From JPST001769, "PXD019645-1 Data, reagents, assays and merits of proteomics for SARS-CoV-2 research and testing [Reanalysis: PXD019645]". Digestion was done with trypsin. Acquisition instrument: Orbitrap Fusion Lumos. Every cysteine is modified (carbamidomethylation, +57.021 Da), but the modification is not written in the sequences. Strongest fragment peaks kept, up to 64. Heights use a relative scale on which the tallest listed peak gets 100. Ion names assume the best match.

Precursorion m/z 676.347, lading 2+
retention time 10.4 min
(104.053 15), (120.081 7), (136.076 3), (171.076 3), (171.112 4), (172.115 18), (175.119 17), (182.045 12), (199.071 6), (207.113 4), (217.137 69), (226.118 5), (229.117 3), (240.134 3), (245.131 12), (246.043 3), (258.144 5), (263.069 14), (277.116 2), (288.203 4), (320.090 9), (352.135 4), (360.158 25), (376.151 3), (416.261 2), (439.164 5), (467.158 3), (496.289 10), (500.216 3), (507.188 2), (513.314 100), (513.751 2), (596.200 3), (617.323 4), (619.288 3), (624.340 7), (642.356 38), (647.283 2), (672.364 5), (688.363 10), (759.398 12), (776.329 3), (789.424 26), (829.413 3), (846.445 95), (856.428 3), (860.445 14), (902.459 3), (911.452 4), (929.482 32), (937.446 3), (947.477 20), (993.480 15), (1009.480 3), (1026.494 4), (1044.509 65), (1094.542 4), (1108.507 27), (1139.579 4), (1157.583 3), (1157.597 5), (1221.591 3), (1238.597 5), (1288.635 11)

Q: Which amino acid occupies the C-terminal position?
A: Residue: arginine (R).

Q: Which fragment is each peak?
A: y1 175.119; y5 617.323; y6 688.363; y7 759.398; y8 860.445; y9 947.477; y10 1094.542; y12 1238.597; b2 171.112; b3 258.144; b3-H2O 240.134; Imm-F 120.081

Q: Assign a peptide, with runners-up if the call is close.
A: LGSFSTAAEELAR
Chance of being right: 0.98
Other possibilities: nothing close

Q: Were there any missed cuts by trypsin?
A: No missed sites.

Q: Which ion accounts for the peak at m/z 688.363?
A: The ion y6 gives the peak at m/z 688.363; it corresponds to the last 6 residues (AEELAR), charge 1+.